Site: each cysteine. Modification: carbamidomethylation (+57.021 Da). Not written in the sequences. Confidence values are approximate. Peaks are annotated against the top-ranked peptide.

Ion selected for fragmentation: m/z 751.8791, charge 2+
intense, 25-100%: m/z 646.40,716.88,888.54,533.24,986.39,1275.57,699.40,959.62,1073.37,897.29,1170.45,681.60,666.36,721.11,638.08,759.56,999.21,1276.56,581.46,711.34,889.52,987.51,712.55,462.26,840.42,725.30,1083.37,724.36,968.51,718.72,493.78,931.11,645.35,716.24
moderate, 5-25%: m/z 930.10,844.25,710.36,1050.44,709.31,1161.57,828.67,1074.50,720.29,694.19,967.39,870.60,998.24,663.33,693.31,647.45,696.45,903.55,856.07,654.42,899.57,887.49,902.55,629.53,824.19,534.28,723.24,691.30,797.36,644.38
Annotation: y3 = 462.26, y4 = 533.24, y4 M+1 = 534.28, y5 = 646.40, y5 M+1 = 647.45, y6 = 759.56, b8-NH3 = 840.42, y7-H2O = 870.60, y7 = 888.54, y7 M+1 = 889.52, y8 = 959.62, y9 = 1073.37, y9 M+1 = 1074.50, y11 = 1275.57, y11 M+1 = 1276.56
Proposed sequence: VQDSNAEILANYR[Label:13C(6)15N(4)]
How sure: 99%
PTMs: a heavy SILAC label on R13 | Theoretical neutral mass: 1501.7400 Da | Precursor error: +2.4 ppm | Share of listed intensity explained: 32% | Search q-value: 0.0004 | Protein's organism: Homo sapiens | Observed mass: 1501.744 Da | Order taken from the database: V1-Q2, D3-S4, N11-R13

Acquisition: Species: Homo sapiens. The sample: strain: RPE-1; material: cell lysate; extract: GFP nanotrap immunoprecipitation; silac channels: GFP (light), GFP-SNX3 (medium), GFP-SNX12 (heavy). Digest: trypsin. MS/MS on LTQ Orbitrap Velos, fragmentation by CID. MS2 resolution: low (0.5 m/z tolerance).